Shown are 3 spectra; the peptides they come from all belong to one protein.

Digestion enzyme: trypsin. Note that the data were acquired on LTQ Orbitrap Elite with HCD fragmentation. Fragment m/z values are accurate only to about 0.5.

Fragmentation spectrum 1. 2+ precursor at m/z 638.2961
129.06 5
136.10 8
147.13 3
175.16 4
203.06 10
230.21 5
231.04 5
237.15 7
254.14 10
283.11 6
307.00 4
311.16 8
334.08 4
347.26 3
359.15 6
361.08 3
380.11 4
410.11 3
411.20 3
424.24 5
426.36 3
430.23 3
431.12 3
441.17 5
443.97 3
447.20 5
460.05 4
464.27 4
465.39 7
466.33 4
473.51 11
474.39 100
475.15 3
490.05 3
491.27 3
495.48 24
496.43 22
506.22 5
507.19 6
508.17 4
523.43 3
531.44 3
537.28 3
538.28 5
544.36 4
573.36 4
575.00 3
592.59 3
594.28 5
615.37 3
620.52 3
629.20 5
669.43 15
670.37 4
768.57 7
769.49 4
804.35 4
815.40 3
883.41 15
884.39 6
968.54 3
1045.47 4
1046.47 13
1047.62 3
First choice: GATYDVYETTR - 99%
Interpreted peaks: b2 129.06; Imm-Y 136.10; y1 175.16; b3 230.21; y4 506.22; y5 669.43; y5 13C 670.37; y7 883.41; y7 13C 884.39; y8 1046.47; y8 13C 1047.62

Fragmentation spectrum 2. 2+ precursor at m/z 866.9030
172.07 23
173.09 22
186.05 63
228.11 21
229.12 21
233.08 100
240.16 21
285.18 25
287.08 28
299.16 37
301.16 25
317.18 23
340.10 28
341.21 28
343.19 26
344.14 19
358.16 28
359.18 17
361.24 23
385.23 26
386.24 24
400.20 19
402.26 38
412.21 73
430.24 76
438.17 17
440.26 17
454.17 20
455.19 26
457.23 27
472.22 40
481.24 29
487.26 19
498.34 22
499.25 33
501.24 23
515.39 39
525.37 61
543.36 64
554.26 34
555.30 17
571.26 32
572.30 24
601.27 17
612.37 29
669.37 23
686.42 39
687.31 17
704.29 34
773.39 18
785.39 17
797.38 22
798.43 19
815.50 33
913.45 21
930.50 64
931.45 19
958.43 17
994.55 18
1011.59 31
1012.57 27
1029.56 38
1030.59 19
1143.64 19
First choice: LSGTALSNADVNGDGQVD - 99%
Interpreted peaks: y2 233.08; b3-H2O 240.16; b4-H2O 341.21; y3-H2O 343.19; b4 359.18; y3 361.24; y4-H2O 400.20; a5 402.26; b5-H2O 412.21; b5 430.24; a6 515.39; b6-H2O 525.37; b6 543.36; b7-H2O 612.37; y7 704.29; y8-H2O 785.39; b9-H2O 797.38; b9 815.50; b10-NH3 913.45; b10 930.50; b10 13C 931.45; b11-H2O 1011.59; b11 1029.56; b11 13C 1030.59; b12 1143.64

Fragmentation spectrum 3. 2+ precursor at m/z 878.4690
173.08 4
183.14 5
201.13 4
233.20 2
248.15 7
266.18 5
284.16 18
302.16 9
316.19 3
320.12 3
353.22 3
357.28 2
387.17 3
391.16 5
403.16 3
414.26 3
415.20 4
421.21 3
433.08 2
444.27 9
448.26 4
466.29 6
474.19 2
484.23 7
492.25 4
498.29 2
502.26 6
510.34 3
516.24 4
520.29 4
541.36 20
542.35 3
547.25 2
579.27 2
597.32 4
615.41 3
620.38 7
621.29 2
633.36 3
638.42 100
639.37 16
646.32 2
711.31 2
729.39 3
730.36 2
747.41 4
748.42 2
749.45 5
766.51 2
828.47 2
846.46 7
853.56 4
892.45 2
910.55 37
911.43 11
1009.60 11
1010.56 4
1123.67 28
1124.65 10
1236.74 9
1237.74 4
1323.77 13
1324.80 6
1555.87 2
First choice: VTTMSINVGSQPPPVTK - 99%
Interpreted peaks: a2 173.08; b2-H2O 183.14; b2 201.13; y2 248.15; b3-H2O 284.16; b3 302.16; b4-H2O 415.20; y4 444.27; a5 492.25; b5-H2O 502.26; b5 520.29; y5 541.36; y5 13C 542.35; b6-H2O 615.41; y6-H2O 620.38; y6-H2O 13C 621.29; b6 633.36; y6 638.42; y6 13C 639.37; b7-H2O 729.39; b7 747.41; y7-NH3 749.45; y7 766.51; b8-H2O 828.47; b8 846.46; y8 853.56; y9-H2O 892.45; y9 910.55; y9 13C 911.43; y10 1009.60; y10 13C 1010.56; y11 1123.67; y11 13C 1124.65; y12 1236.74; y12 13C 1237.74; y13 1323.77; y13 13C 1324.80; y15 1555.87

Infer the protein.
Endo-1,4-beta-xylanase (Ccel_0750, B8I7X1, Ruminiclostridium cellulolyticum).

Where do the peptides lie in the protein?
GATYDVYETTR (145-155), VTTMSINVGSQPPPVTK (220-236), LSGTALSNADVNGDGQVD (263-280).

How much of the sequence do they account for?
Covered residues: 46/298 (15%).